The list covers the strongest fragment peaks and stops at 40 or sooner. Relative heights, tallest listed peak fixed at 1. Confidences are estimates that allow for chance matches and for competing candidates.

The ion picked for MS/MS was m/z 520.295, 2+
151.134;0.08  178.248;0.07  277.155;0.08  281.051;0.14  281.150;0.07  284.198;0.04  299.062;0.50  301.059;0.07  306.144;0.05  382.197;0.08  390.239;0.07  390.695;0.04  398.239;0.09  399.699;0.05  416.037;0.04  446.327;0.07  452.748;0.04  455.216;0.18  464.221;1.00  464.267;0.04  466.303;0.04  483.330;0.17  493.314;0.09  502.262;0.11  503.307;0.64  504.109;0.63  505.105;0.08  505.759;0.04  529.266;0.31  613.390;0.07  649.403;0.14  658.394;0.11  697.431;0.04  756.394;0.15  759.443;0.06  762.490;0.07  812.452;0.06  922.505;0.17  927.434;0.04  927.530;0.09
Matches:
1. GLIGGLFTYV (0.99)
Modifications: none | Monoisotopic mass: 1038.5750 Da | Intensity explained: 20% | Cleavages seen: 6 of 9 | Organism: Homo sapiens | Precursor neutral mass: 1038.575 Da | Stretches of unproven order: G1-I3
Peak assignments: {"281.150": "y2", "284.198": "b3", "382.197": "y3", "398.239": "b5", "493.314": "b6-H2O", "529.266": "y4", "658.394": "b7", "756.394": "y7", "759.443": "b8", "922.505": "b9"}

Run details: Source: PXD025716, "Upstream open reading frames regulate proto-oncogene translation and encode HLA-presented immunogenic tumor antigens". Sample from Homo sapiens. Conditions of this sample: material: CD34-enriched hematopoietic progenitor cells from mobilized blood; clinical group: benign (no hematological malignancy); extract: HLA class I peptides (W6/32 immunoaffinity); method: nano-LC-MS/MS, Orbitrap Fusion Lumos, CID, positive. There was no protease digestion in this experiment. Acquired with CID fragmentation.